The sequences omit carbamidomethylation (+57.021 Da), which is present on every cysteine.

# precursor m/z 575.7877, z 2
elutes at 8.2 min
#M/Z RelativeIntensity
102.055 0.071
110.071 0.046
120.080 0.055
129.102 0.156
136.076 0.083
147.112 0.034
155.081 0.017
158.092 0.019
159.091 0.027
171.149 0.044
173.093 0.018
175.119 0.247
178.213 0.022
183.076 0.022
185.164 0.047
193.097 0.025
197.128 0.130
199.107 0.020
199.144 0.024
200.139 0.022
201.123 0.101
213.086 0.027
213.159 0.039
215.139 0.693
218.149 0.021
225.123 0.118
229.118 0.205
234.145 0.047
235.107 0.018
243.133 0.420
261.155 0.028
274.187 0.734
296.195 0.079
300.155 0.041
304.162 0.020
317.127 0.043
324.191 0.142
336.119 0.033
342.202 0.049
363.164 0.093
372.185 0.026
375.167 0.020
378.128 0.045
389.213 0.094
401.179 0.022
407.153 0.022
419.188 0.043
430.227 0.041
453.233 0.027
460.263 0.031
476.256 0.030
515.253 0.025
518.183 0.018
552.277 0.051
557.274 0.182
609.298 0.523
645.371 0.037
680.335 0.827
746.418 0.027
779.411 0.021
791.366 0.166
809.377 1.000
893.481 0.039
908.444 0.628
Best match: ELVEAGYDVR (99%)
Chemical formula: C50H79N13O18
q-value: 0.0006
Observed mass: 1149.561 Da
Residues whose order the peaks leave open: E1-L2
Matched peaks: 102.055 a1, 136.076 Imm-Y, 158.092 y1-NH3, 175.119 y1, 185.164 internal LV-CO, 201.123 internal VE-CO, 213.159 internal LV, 215.139 a2, 225.123 b2-H2O, 229.118 internal VE, 243.133 b2, 274.187 y2, 300.155 internal VEA, 324.191 b3-H2O, 336.119 internal GYD, 342.202 b3, 372.185 y3-NH3, 389.213 y3, 407.153 internal AGYD, 453.233 b4-H2O, 552.277 y4, 609.298 y5, 680.335 y6, 791.366 y7-H2O, 809.377 y7, 908.444 y8

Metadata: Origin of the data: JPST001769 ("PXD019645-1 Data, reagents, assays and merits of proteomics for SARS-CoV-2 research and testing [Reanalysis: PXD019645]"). Digest: trypsin. Spectrometer: Orbitrap Fusion Lumos.